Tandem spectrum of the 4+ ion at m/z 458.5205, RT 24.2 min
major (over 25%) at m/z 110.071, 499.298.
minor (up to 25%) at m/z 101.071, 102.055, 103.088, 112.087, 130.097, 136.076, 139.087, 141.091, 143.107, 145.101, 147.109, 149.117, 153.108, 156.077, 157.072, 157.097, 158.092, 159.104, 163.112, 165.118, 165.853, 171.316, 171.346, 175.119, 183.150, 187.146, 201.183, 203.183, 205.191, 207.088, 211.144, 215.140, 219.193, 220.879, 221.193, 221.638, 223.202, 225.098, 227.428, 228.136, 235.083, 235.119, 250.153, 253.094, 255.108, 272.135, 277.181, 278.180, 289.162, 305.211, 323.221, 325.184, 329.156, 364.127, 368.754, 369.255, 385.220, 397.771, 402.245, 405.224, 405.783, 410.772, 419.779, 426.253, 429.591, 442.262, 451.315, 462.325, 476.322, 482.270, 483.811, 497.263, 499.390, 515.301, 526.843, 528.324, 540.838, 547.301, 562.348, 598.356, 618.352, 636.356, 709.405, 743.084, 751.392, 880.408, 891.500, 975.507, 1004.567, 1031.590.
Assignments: 175.12 -> y1; 289.16 -> y2; 402.25 -> y3; 499.30 -> y4; 250.15 -> y4^2; 636.36 -> y5; 751.39 -> y6; 497.26 -> y8^2; 369.26 -> b1^2; 419.78 -> b2^2; 476.32 -> b3^2; 540.84 -> b4^2; 598.36 -> b5^2; 158.09 -> y1-NH3; 272.14 -> y2-NH3; 385.22 -> y3-NH3; 482.27 -> y4-NH3; 975.51 -> y8-H2O; 410.77 -> b2-H2O^2; 183.15 -> internal PI-CO; 211.14 -> internal PI; 215.14 -> internal TL; 225.10 -> internal DH-CO; 228.14 -> internal IN; 235.12 -> internal HP; 253.09 -> internal DH; 325.18 -> internal PIN; 102.06 -> Imm-E; 110.07 -> Imm-H; 112.09 -> Imm-R-NH3; 305.21 -> intact tag
Candidates, best first:
- (+304.21)-K(+304.21)TLEDHPINR (99%)
PTMs: an iTRAQ 8-plex tag on the N-terminus and an iTRAQ 8-plex tag on K1; Chemical formula: C66[13C]14H135N23[15N]2O23; Calculated monoisotopic mass: 1830.0573 Da; Intensity explained: 60%; Bonds covered: 9 of 9; From protein: HEAT repeat-containing protein 1 (HEATR1, A0A452FSC8); Protein positions: 1655-1664; Organism: Capra hircus; Residues whose order the peaks leave open: none

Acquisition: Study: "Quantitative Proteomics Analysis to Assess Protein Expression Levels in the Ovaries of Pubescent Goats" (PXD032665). Sample species: Capra hircus. Digestion was done with trypsin. The spectra were recorded on Q Exactive HF.